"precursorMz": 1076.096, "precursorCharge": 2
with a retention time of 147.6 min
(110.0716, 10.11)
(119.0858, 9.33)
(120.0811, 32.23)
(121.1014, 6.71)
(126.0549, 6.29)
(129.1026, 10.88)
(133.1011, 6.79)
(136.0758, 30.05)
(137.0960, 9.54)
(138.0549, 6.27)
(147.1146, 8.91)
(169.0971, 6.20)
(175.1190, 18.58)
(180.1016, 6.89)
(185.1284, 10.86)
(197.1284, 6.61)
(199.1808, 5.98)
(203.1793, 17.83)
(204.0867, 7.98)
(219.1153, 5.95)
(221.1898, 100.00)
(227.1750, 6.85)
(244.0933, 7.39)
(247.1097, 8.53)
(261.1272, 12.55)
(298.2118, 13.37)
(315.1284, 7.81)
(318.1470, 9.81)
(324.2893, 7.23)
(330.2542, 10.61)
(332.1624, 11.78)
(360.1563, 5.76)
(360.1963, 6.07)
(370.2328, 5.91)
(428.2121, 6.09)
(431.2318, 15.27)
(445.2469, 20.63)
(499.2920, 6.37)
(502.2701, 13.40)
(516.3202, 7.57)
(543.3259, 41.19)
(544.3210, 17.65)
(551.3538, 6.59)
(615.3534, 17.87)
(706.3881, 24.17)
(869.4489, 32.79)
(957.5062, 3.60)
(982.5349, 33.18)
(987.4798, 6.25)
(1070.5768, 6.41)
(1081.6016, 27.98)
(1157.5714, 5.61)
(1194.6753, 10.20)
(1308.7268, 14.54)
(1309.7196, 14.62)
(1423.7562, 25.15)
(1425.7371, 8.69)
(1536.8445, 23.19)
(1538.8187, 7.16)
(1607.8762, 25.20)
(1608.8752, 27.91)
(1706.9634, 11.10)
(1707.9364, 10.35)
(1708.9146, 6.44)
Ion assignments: 136.08 -> imm. Y, 175.12 -> y1, 185.13 -> b2, 219.12 -> M[+15.9949]V-28 internal, 247.11 -> M[+15.9949]V internal, 261.13 -> IM[+15.9949] internal, 298.21 -> b3, 318.15 -> M[+15.9949]VA internal, 332.16 -> AIM[+15.9949] internal, 360.20 -> IM[+15.9949]V internal, 431.23 -> AIM[+15.9949]V internal, 445.25 -> b4, 516.32 -> a5, 543.33 -> y5, 544.32 -> b5, 551.35 -> b6-64, 615.35 -> b6, 706.39 -> y6, 869.45 -> y7, 957.51 -> b9, 982.53 -> y8, 1081.60 -> y9, 1194.68 -> y10, 1308.73 -> y11, 1309.72 -> y11 iso1, 1423.76 -> y12, 1536.84 -> y13, 1607.88 -> y14, 1608.88 -> b14
Peptide: LAIM[+15.9949]VALDNLVIYYPSLAR (confidence 99%)
Modified residues: oxidation on M4 | Monoisotopic mass: 2150.1809 Da | Matched intensity: 56% | Bonds covered: 14 of 18 | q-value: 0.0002 | Measured neutral mass: 2150.177 Da | Order taken from the database: L1-A2, P15-A18

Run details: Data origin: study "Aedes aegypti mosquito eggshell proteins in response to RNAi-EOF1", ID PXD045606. The material is from Aedes aegypti aegypti. Sample details: material: eggshell from mature ovarian follicles; extract: 6 M guanidine hydrochloride extraction, gel band; time: 4 days after blood meal. Protease: trypsin. Which instrument? Q Exactive Plus.